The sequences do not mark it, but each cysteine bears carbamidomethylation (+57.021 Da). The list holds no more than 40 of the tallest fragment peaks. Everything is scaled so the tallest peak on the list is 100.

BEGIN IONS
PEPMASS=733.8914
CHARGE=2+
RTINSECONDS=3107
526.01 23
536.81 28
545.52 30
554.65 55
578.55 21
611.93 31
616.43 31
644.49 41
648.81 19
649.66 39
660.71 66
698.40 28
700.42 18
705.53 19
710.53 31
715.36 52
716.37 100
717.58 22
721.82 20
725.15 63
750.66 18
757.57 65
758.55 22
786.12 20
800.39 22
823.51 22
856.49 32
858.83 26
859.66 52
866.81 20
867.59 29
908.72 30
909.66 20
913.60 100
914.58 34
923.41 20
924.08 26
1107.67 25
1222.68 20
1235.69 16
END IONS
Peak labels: 545.52 y5+, 644.49 y6+ +V, 757.57 y7+ +I, 856.49 y8+ +V, 913.60 y9+ +G, 526.01 y10++ +H, 1107.67 y11+ +G, 554.65 y11++, 1222.68 y12+ +D, 611.93 y12++, 660.71 y13++ +P, 710.53 b7+, 823.51 b8+ +I, 1235.69 b12+, 725.15 parent-H2O++, 758.55 y7+ isotope, 914.58 y9+ isotope
Best match: FPDGHGVIVLAEGR
Estimated confidence: secure, 99%
Alternative assignments: none close
Modified residues: none
Molecular formula: C66H103N19O19
Calculated mass: 1465.7678 Da
Mass error: +0.3 ppm
Matched intensity: 50%
Protein's organism: Chlamydomonas reinhardtii
Precursor neutral mass: 1465.768 Da
Termini: one end was not made by the enzyme

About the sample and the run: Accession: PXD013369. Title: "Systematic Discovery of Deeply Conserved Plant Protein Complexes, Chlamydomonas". The material is from Chlamydomonas reinhardtii. The sample: run type: fraction series; material: whole cells; fraction: 50. For digestion, trypsin was used. The fragments were produced by CID. Fragment masses are of low resolution, good to about 0.5 m/z.